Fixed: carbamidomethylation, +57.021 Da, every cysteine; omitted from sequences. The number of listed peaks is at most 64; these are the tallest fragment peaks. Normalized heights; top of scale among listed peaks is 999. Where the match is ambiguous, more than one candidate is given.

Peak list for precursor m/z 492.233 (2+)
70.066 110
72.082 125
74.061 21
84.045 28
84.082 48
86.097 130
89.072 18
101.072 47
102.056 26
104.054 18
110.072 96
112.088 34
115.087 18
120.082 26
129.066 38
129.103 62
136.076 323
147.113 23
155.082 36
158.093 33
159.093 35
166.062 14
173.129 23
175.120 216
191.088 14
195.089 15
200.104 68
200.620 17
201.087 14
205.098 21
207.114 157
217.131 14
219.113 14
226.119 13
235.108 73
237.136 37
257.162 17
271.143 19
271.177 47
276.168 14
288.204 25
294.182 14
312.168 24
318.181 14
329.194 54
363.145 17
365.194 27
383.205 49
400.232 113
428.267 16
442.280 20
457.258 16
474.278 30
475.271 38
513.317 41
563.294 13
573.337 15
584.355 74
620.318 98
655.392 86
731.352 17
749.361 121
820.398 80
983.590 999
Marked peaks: 175.120: y1, 400.232: y4, 200.620: y4++, 563.294: y5, 620.318: y6, 749.361: y7, 820.398: y8, 235.108: b2, 158.093: y1-NH3, 383.205: y4-NH3, 731.352: y7-H2O, 207.114: a2, 226.119: int. PGA, 70.066: immonium P, 84.045: immonium E-H2O, 102.056: immonium E, 112.088: immonium R-NH3, 136.076: immonium Y
Proposed peptide: YAEGYPGAR
P(correct): 99%
Mods: none | Share of listed intensity explained: 37% | Bond coverage: 6 of 8 | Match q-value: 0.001 | Organism: Streptomyces rimosus | Observed mass: 982.451 Da | Order not shown by the fragments: P6-A8

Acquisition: Organism: Streptomyces rimosus subsp. rimosus. Proteolysis: trypsin. Instrument used: Q Exactive HF. Fragment peaks have been charge-reduced to 1+ wherever their charge could be determined.